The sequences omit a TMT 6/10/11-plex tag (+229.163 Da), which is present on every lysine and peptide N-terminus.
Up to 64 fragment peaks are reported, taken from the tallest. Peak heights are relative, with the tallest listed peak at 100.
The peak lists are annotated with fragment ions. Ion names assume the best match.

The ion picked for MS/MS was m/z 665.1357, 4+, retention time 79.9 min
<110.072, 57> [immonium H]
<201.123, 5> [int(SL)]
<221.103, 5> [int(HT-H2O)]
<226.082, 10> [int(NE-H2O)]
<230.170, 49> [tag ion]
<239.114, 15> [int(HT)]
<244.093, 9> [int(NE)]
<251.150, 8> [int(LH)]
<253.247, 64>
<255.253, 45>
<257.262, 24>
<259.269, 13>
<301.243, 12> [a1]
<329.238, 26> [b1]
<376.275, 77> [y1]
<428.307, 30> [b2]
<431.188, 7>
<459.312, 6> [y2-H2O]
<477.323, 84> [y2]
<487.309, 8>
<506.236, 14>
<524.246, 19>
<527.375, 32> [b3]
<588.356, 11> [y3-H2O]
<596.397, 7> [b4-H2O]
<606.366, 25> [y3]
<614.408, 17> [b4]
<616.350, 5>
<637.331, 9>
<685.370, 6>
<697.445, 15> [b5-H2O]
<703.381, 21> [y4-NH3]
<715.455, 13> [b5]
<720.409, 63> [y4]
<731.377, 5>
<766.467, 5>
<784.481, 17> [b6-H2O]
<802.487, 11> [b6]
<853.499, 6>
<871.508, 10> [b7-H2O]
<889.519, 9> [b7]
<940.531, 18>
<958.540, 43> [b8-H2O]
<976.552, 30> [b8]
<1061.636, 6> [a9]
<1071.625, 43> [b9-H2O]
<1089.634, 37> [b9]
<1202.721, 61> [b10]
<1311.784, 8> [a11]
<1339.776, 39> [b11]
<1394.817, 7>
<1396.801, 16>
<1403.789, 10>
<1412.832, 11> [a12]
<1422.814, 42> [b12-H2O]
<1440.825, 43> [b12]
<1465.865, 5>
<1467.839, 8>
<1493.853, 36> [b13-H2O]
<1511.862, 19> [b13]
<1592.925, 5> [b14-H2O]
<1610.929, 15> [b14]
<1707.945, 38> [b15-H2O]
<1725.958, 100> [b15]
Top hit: VVVSTSSSLLHTAVDLVNETK
ID confidence: 99%
Modified residues: only the fixed ones
Elemental formula: C111[13C]8H203N27[15N]2O38
Precursor mass error: +3.2 ppm
Cleavages seen: 19 of 20

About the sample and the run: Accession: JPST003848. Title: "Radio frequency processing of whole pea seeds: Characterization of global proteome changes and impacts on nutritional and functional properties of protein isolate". Sample: Lathyrus oleraceus subsp. oleraceus. Recorded for this sample: material: seed protein isolate. Proteins were cut into peptides with trypsin. Acquisition instrument: Q Exactive.